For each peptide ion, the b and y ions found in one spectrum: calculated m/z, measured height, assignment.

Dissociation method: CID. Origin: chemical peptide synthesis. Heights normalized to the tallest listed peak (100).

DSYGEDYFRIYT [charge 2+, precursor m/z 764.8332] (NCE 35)
283.129	11	y2
366.130	1	b3
396.213	2	y3
423.151	2	b4
489.240	1	y7++
552.194	21	b5
552.314	21	y4
567.230	8	b9++
582.272	1	y9++
623.772	20	b10++
663.804	14	y10++
667.221	4	b6
699.382	13	y5
705.304	100	b11++
707.320	4	y11++
830.284	7	b7
862.446	7	y6
977.352	21	b8
977.473	21	y7
1106.515	3	y8
1133.453	20	b9
1163.537	7	y9
1246.537	52	b10
1326.600	1	y10
1409.601	2	b11

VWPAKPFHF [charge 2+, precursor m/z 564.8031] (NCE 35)
166.086	7	y1
274.137	1	y4++
286.155	29	b2
303.145	1	y2
338.184	1	y5++
383.208	3	b3
413.734	1	b7++
422.229	100	y7++
450.214	5	y3
454.245	1	b4
482.264	25	b8++
515.269	9	y8++
547.266	47	y4
582.340	1	b5
675.361	3	y5
679.393	2	b6
746.398	3	y6
826.461	1	b7
843.451	77	y7
963.520	9	b8
1029.531	1	y8

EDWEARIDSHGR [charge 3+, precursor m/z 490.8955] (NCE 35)
175.119	4	y1
185.103	14	y3++
228.619	69	y4++
232.140	8	y2
245.077	8	b2
286.133	6	y5++
342.675	4	y6++
369.199	8	y3
394.172	5	b6++
431.156	5	b3
450.714	6	b7++
456.231	100	y4
456.244	100	y8++
520.765	56	y9++
551.744	5	b9++
560.199	3	b4
571.258	13	y5
613.805	57	y10++
620.273	4	b10++
631.236	4	b5
648.784	7	b11++
671.318	22	y11++
684.342	6	y6
787.337	1	b6
1015.448	4	b8

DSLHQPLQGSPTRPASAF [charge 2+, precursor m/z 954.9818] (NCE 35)
316.150	1	b3
324.155	1	y3
395.193	1	y4
453.209	11	b4
467.243	1	y9++
492.245	4	y5
532.262	1	b10++
559.783	1	y11++
580.788	1	b11++
581.268	32	b5
616.325	1	y12++
631.312	1	b12++
648.346	3	y6
664.852	1	y13++
678.321	1	b6
709.363	1	b13++
728.881	2	y14++
749.394	1	y7
757.889	1	b14++
791.405	4	b7
793.408	4	b15++
797.410	15	y15++
836.924	3	b16++
846.447	16	y8
853.952	4	y16++
872.442	11	b17++
897.468	19	y17++
919.463	8	b8
933.479	5	y9
976.485	2	b9
990.500	21	y10
1063.517	5	b10
1118.559	7	y11
1160.569	1	b11
1231.643	3	y12
1261.617	1	b12
1328.696	100	y13
1417.718	7	b13
1456.754	13	y14
1514.771	1	b14
1585.808	1	b15
1593.813	1	y15
1672.840	1	b16
1706.897	1	y16
1743.877	1	b17

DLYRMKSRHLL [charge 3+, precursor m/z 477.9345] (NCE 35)
229.118	6	b2
245.186	4	y2
274.645	1	b4++
313.193	3	y5++
340.165	1	b5++
377.240	3	y6++
382.245	2	y3
392.182	2	b3
404.213	5	b6++
442.760	7	y7++
447.729	4	b7++
520.811	10	y8++
525.779	4	b8++
538.346	3	y4
548.283	3	b4
594.309	35	b9++
602.343	100	y9++
625.378	14	y5
650.851	22	b10++
658.885	2	y10++
679.323	3	b5
753.473	2	y6
807.418	3	b6
884.513	1	y7
894.450	1	b7
1050.551	1	b8

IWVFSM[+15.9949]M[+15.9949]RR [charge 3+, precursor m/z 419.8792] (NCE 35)
166.114	1	y2++
175.119	2	y1
239.631	1	y3++
300.171	19	b2
313.149	1	y4++
331.220	1	y2
356.665	1	y5++
399.239	4	b3
430.199	10	y6++
478.255	1	y3
479.733	100	y7++
546.307	1	b4
572.773	23	y8++
625.291	1	y4
633.340	1	b5
712.323	1	y5
780.375	1	b6

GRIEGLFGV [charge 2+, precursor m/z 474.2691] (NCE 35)
175.108	35	y2
214.130	1	b2
257.143	1	b5++
322.176	62	y3
327.214	6	b3
387.219	9	b7++
415.730	67	b8++
435.260	5	y4
445.758	6	y8++
456.257	33	b4
492.282	6	y5
513.278	4	b5
621.324	3	y6
626.362	82	b6
734.408	2	y7
773.430	100	b7
830.452	46	b8
890.509	1	y8

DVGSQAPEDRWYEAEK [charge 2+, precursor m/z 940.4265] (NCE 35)
272.124	1	b3
276.155	1	y2
347.193	6	y3
359.156	1	b4
476.235	4	y4
487.215	2	b5
528.241	1	b10++
548.757	1	y8++
558.252	11	b6
613.278	1	y9++
621.281	1	b11++
639.298	6	y5
655.305	1	b7
661.804	6	y10++
697.323	5	y11++
702.813	1	b12++
761.352	2	y12++
767.334	3	b13++
784.347	3	b8
802.852	5	b14++
804.868	10	y13++
825.378	7	y6
833.379	30	y14++
867.374	4	b15++
882.913	100	y15++
899.374	7	b9
981.479	30	y7
1055.475	4	b10
1096.506	10	y8
1225.548	2	y9
1241.555	7	b11
1322.601	44	y10
1393.638	10	y11
1404.618	12	b12
1521.697	1	y12
1533.661	16	b13
1604.698	10	b14
1608.729	1	y13
1665.750	1	y14
1733.740	12	b15